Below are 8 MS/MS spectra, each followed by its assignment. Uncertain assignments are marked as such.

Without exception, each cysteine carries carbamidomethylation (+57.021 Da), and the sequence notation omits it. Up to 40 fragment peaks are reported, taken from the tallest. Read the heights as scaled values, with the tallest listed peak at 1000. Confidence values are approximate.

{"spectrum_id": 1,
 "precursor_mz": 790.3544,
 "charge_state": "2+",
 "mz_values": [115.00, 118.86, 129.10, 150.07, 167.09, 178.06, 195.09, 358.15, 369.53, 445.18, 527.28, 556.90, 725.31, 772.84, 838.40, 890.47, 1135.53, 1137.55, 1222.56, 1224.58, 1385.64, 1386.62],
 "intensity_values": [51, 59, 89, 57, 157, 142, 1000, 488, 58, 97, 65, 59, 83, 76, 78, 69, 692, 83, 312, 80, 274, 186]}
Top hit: GHYSPAEINDDFSK, very likely
Matched intensity: 77%
Annotation: y1-H2O = 129.10 | a2 = 167.09 | b2 = 195.09 | b3 = 358.15 | b4 = 445.18 | y6 = 725.31 | y7 = 838.40 | y10 = 1135.53 | y11 = 1222.56 | y12 = 1385.64

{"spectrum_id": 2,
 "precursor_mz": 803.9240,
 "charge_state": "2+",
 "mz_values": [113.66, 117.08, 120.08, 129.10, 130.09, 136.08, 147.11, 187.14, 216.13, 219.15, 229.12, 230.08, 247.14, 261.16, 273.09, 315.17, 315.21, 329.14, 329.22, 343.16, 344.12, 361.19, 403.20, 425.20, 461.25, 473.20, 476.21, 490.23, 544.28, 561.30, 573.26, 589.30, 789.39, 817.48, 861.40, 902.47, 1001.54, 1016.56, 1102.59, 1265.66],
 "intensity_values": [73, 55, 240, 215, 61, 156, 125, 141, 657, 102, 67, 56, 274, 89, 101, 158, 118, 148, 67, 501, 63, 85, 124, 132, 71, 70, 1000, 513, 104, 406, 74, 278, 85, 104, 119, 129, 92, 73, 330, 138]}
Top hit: (-17.03)-QKYSTQAAASITNIK, very likely
Matched intensity: 22%
Annotation: y1-H2O = 129.10 | y1-NH3 = 130.09 | imm Y = 136.08 | y1 = 147.11 | b3 = 403.20 | b4-NH3 = 473.20 | b4 = 490.23 | b5-H2O = 573.26 | y8 = 817.48 | b8 = 861.40 | y10 = 1016.56

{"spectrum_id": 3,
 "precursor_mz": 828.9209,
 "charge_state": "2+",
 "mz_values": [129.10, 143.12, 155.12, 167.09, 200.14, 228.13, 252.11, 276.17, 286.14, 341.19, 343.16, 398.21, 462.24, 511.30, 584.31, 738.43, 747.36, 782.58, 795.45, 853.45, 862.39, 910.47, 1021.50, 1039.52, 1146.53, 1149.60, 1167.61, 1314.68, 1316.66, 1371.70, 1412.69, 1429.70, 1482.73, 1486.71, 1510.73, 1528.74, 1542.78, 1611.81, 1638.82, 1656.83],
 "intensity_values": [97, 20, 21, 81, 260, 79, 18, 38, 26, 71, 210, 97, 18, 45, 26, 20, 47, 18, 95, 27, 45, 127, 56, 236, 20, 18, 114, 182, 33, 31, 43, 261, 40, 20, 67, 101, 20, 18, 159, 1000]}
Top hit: GIGDETQEVILPNGSK, very likely
Matched intensity: 63%
Annotation: y1-H2O = 129.10 | a2 = 143.12 | a3 = 200.14 | b3 = 228.13 | int(IGD) = 286.14 | b4 = 343.16 | y11-H2O++ = 584.31 | y11-H2O = 1167.61 | y12 = 1314.68 | y13-NH3 = 1412.69 | y13 = 1429.70 | a15 = 1482.73 | y14 = 1486.71 | b15 = 1510.73 | precursor = 1656.83

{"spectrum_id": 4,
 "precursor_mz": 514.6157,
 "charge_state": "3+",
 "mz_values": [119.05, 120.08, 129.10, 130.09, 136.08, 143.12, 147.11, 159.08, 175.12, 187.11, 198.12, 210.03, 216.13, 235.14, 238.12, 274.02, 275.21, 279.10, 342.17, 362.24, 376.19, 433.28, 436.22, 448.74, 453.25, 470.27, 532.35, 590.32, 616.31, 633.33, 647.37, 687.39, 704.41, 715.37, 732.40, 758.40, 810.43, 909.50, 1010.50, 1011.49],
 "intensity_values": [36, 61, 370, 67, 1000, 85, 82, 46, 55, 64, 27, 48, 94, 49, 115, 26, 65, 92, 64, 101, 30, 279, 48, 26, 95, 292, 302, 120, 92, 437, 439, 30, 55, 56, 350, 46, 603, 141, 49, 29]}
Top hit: KNNLYVYDVASKK, near certain
Matched intensity: 85%
Annotation: y1-H2O = 129.10 | y1-NH3 = 130.09 | imm Y = 136.08 | y1 = 147.11 | int(AS) = 159.08 | int(SK-H2O) = 198.12 | int(SK) = 216.13 | y2 = 275.21 | int(YD) = 279.10 | y3 = 362.24 | y4 = 433.28 | b4-NH3 = 453.25 | b4 = 470.27 | y5 = 532.35 | b5-NH3 = 616.31 | b5 = 633.33 | y6 = 647.37 | a6 = 704.41 | b6-NH3 = 715.37 | b6 = 732.40 | y7 = 810.43 | y8 = 909.50 | b8 = 1010.50

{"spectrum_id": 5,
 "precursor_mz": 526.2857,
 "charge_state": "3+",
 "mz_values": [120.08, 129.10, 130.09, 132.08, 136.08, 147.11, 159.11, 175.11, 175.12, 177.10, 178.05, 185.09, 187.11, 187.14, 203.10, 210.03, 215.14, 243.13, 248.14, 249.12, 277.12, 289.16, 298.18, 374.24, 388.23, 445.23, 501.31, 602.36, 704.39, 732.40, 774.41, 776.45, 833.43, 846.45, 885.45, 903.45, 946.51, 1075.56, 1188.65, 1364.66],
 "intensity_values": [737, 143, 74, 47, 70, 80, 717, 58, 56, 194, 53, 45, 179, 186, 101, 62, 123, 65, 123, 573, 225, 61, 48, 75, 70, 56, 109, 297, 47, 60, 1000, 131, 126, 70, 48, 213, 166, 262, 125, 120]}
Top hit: SVTTIEIEDSKINK, near certain
Matched intensity: 29%
Annotation: y1-H2O = 129.10 | y1-NH3 = 130.09 | y1 = 147.11 | a2 = 159.11 | b2 = 187.11 | y3 = 374.24 | int(TTIE) = 445.23 | y6 = 704.39 | y7 = 833.43 | y8 = 946.51 | y9 = 1075.56 | y10 = 1188.65

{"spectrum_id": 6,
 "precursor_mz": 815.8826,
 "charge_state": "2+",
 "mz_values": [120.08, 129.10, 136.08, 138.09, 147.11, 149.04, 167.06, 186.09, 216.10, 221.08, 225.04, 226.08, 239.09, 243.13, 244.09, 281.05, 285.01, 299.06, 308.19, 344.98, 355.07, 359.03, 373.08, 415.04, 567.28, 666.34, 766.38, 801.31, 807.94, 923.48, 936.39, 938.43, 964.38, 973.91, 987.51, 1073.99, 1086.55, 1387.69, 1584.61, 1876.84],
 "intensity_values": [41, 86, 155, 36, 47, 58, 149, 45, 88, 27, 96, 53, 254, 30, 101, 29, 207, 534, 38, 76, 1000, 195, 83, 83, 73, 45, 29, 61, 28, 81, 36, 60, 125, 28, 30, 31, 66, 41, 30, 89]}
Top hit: NETEAYSGLVAAYDK, very likely
Matched intensity: 19%
Annotation: y1-H2O = 129.10 | imm Y = 136.08 | y1 = 147.11 | a2 = 216.10 | b2-H2O = 226.08 | b2 = 244.09 | y5 = 567.28 | y6 = 666.34 | y9 = 923.48 | y10 = 1086.55 | y13 = 1387.69

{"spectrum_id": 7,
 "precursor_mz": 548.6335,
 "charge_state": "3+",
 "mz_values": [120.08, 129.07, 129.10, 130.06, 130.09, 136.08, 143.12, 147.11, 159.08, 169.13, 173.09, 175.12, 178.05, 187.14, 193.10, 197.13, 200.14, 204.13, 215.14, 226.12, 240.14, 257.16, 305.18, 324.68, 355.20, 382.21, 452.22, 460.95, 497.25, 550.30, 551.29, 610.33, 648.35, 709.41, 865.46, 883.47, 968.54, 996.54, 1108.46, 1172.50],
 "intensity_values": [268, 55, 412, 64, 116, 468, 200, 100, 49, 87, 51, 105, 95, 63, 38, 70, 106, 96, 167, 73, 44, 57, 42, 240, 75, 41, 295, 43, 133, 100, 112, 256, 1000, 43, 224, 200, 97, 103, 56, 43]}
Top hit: DLRIPNMRGIMTAR, toss-up
Annotation: y1 = 175.12 | y6++ = 324.68 | b6++ = 355.20 | y6 = 648.35 | b6 = 709.41 | a8 = 968.54 | b8 = 996.54

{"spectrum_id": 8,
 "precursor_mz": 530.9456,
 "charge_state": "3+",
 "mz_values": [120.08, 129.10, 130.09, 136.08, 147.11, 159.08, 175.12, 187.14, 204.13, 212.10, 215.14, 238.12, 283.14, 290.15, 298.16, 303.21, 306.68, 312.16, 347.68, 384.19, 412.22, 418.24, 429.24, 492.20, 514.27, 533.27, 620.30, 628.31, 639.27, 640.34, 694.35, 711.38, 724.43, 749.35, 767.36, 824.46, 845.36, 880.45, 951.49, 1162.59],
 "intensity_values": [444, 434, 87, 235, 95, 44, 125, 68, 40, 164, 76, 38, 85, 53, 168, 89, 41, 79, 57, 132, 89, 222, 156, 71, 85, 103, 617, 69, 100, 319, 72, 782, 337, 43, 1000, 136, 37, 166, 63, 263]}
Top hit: KVSNPNALFSDDRK, near certain
Matched intensity: 78%
Annotation: imm F = 120.08 | y1-H2O = 129.10 | y1-NH3 = 130.09 | y1 = 147.11 | int(NP) = 212.10 | int(PNA) = 283.14 | y2 = 303.21 | b6-NH3++ = 312.16 | b7-NH3++ = 347.68 | y6++ = 384.19 | b4-NH3 = 412.22 | y3 = 418.24 | b4 = 429.24 | y4 = 533.27 | y5 = 620.30 | b6 = 640.34 | b7-NH3 = 694.35 | b7 = 711.38 | y6-H2O = 749.35 | y6 = 767.36 | b8 = 824.46 | y7 = 880.45 | y8 = 951.49 | y10 = 1162.59

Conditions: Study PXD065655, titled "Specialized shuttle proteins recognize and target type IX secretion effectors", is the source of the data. This one is from Flavobacterium johnsoniae. The digestion used trypsin. Data acquired on Q Exactive Plus. Multiply charged fragments may be listed at their singly charged m/z, since the data were charge-deconvoluted.